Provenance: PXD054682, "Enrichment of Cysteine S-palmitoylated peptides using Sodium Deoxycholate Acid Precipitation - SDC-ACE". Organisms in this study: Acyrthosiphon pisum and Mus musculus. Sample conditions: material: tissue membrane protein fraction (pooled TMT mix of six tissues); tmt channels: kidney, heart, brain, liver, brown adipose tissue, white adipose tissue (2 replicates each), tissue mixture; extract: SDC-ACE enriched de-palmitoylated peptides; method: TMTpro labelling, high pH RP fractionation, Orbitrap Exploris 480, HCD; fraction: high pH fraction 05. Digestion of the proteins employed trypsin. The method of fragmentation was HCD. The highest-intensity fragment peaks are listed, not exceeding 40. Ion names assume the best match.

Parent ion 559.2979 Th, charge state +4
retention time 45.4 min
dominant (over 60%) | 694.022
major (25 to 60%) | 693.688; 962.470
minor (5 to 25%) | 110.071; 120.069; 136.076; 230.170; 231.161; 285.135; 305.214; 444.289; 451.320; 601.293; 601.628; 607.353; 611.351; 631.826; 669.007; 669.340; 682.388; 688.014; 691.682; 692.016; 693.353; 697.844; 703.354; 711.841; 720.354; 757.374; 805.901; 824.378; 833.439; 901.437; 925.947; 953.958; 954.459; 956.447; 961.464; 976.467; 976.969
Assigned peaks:
451.320 y1 +K[+304.2071]
611.351 y2 +C[+57.0215]
682.388 y3 +A
757.374 y10++
805.901 y11++ +P
231.161 b1++ +[+304.2071]-R
720.354 b9++
607.353 b2-NH3
631.826 b8-NH3++
711.841 b9-NH3++
136.076 Imm-Y
305.214 whole tag
Peptide candidates: {"[+304.2071]-RYPSGEERC[+57.0215]IAC[+57.0215]K[+304.2071]": 0.99}
Mods: a TMTpro tag on the N-terminus, carbamidomethylation on C9, carbamidomethylation on C12 and a TMTpro tag on K13
Error: +1.4 ppm
Intensity explained: 22%
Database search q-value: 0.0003
Order not fixed by the main ion series: S4-C9